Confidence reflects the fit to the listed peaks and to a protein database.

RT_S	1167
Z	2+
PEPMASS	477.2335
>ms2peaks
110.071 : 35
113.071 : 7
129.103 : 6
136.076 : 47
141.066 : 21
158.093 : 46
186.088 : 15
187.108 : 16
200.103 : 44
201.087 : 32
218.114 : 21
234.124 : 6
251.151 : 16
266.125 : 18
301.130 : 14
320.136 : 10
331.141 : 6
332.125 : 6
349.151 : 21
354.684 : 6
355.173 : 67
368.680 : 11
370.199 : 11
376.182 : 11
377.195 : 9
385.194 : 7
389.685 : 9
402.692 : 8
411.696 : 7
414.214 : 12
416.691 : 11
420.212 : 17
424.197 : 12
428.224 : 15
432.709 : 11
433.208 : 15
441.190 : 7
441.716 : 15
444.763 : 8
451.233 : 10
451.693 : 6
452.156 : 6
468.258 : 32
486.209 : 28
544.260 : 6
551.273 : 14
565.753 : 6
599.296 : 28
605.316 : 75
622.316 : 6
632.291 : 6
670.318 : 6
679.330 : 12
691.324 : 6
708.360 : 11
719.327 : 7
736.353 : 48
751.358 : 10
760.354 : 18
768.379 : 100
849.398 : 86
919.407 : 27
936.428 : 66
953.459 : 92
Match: NAYHIHQA
Posterior probability: 0.99
Modifications: none
Chemical formula: C42H60N14O12
Monoisotopic mass: 952.4515 Da
Bonds covered: 7 of 7
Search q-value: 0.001
Source protein: Chromatin-remodeling ATPase INO80 (INO80, Q9ULG1)
Residues: 457-464
Protein's organism: Homo sapiens
Observed mass: 952.452 Da
Matched peaks: imm H 110.071 | imm Y 136.076 | a2 158.093 | b2 186.088 | y2-H2O 200.103 | y2-NH3 201.087 | y2 218.114 | internal HI 251.151 | internal HQ 266.125 | internal YH 301.130 | b3-H2O 331.141 | b3-NH3 332.125 | b3 349.151 | y3 355.173 | b6++ 368.680 | y6-NH3++ 376.182 | y7-NH3++ 411.696 | internal YHI 414.214 | y7++ 420.212 | b7-NH3++ 424.197 | b7++ 432.709 | y4-NH3 451.233 | y4 468.258 | b4 486.209 | internal YHIH 551.273 | b5 599.296 | y5 605.316 | a6 708.360 | b6-NH3 719.327 | b6 736.353 | y6-NH3 751.358 | y6 768.379 | precursor 953.459

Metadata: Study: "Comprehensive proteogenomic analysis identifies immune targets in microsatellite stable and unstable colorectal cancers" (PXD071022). The analysed material came from Homo sapiens. Sample details: material: primary tumor tissue (colon); clinical group: colorectal adenocarcinoma; extract: HLA class I peptides (W6/32 immunoprecipitation). No protease digestion was performed before the peptides were measured. Acquired on Orbitrap Ascend.